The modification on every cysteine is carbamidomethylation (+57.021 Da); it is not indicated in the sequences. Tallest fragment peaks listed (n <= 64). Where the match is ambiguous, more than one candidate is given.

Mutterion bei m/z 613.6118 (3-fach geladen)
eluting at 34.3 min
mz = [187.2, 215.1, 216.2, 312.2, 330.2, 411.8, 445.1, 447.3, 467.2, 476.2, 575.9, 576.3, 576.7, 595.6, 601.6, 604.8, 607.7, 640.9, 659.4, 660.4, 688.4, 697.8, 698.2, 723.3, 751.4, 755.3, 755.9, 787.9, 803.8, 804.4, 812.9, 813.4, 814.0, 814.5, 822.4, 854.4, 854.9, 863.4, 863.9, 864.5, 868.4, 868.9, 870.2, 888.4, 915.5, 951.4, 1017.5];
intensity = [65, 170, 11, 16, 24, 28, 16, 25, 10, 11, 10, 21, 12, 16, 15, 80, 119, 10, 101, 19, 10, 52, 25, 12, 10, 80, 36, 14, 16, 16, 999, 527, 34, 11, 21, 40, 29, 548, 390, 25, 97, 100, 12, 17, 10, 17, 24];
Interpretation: ITDDNEAEEYPDATKK
Match probability: 99%
Other possibilities: none found
Modified residues: none; Theoretical neutral mass: 1837.8218 Da; Error: -4.5 ppm; Bond coverage: 8 of 15; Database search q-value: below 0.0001; Protein: Uncharacterized protein (AB1Y20_006577, A0AB34IY60); Protein positions: 663-678; Neutral mass: 1837.814 Da; Residues the ladder does not order: N5-E8, P11-D12, A13-K16
Peak assignments: {"a2": 187.2, "b2": 215.1, "b3": 330.2, "y7^2+": 411.8, "y4": 447.3, "precursor-H2O^3+": 607.7, "y6": 659.4, "y6 iso1": 660.4, "y12^2+": 697.8, "y13^2+": 755.3, "y14^2+": 812.9, "y7": 822.4, "y15-H2O^2+": 854.4, "y15^2+": 863.4, "b8": 888.4, "b9": 1017.5}

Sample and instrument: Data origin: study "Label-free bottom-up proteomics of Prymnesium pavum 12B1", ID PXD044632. The specimen is from Prymnesium parvum. Experimental condition: strain: 12B1; material: lyophilized cell pellet; extract: tryptic peptides (urea/SDS lysate). Proteins were proteolysed with trypsin. The mass spectrometer used was Orbitrap Fusion, with CID as the fragmentation method. Expect fragment mass errors of up to 0.5 m/z.